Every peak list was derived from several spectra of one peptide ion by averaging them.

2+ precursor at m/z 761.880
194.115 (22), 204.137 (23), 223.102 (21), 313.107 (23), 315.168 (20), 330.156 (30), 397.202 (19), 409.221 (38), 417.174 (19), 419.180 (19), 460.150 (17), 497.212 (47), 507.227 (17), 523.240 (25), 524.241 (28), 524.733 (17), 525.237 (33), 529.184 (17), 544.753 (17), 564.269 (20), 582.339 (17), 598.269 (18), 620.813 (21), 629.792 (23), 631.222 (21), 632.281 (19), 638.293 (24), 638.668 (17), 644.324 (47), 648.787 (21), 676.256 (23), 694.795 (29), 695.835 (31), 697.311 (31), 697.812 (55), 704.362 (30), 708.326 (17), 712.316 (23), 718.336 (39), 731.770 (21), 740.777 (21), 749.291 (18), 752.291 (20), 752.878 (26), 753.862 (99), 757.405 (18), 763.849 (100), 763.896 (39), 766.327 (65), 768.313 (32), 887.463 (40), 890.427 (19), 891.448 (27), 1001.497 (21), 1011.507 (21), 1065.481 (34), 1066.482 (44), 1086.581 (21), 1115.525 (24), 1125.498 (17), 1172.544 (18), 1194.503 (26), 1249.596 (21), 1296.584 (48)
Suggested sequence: KVTEWIENN(+0.98)GFGK
Probability correct: 0.95
Competing matches: -
Calculated monoisotopic mass: 1521.7464 Da
Residues the ladder does not order: V2-T3, E7-N8, G12-K13
Explained peaks:
ion	m/z
y(7)	766.327
y(12)^2+	697.812
b(5)	644.324
y(9) iso1	1066.482
y(9)	1065.481
VTE internal	330.156
y(9)-H2O^2+	524.241
y(10)	1194.503
precursor-H2O^2+	752.878
y(5)	523.240
b(9)	1115.525
y(2)	204.137
TEW internal	417.174
b(6)	757.405
y(7)-NH3	749.291
b(10)	1172.544
y(9)-NH3^2+	524.733

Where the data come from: The sample comes from Zea mays. The peptide ions were fragmented by CID.